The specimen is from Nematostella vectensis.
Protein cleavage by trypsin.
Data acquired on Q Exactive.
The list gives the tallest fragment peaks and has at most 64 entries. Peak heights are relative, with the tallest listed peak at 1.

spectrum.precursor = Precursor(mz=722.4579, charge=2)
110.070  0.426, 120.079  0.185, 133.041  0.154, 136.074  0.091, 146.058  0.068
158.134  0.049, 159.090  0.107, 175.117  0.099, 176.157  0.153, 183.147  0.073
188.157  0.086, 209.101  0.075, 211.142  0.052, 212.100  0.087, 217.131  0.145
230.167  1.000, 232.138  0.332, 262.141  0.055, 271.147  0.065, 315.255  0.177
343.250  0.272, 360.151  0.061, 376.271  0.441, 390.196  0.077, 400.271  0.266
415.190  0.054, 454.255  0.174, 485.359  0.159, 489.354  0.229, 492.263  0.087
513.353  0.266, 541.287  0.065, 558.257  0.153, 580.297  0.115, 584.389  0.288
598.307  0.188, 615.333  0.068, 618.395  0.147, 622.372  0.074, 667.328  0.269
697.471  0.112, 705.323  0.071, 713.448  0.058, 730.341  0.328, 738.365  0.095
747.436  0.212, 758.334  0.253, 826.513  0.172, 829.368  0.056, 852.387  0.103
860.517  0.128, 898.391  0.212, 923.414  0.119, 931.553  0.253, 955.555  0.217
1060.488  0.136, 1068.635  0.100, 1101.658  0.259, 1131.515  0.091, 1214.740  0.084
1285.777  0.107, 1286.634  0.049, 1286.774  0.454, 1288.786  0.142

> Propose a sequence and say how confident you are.
(+229.16)-LGIAIEEIK(+229.16) (secure, 99%)

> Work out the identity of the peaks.
230.167 intact tag; 376.271 y1; 584.389 b4; 343.250 b1; 400.271 b2; 513.353 b3; 1101.658 y8; 931.553 y6; 489.354 y2; 955.555 b7; 747.436 y4; 315.255 a1; 826.513 b6; 485.359 a3; 618.395 y3; 860.517 y5; 697.471 b5; 1068.635 b8; 713.448 prec-H2O++